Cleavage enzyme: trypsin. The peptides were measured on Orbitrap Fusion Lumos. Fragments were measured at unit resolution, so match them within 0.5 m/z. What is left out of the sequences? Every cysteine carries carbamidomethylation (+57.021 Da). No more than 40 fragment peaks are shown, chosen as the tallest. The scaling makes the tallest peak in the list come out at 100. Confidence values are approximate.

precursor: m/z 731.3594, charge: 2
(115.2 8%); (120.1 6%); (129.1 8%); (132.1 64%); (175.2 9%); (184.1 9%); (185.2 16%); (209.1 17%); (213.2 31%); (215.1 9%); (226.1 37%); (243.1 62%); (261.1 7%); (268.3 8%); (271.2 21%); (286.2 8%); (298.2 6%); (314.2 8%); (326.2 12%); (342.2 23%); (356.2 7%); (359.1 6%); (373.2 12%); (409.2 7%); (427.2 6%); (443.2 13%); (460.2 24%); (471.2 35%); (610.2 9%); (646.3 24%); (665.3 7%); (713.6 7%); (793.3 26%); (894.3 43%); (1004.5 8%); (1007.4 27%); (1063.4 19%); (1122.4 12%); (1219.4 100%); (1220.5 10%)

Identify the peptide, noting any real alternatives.
NQPDITFWSPTR
Assignment confidence: 0.99

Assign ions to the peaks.
1219.4 [y10], 243.1 [b2], 894.3 [y7], 226.1 [b2-NH3], 1007.4 [y8], 793.3 [y6], 460.2 [y4], 646.3 [y5], 443.2 [y4-NH3], 373.2 [y3], 1122.4 [y9], 1220.5 [y10 M+1], 610.2 [y10++], 175.2 [y1], 215.1 [a2], 665.3 [y11-H2O++], 356.2 [y3-NH3], 120.1 [immonium F], 427.2 [a4]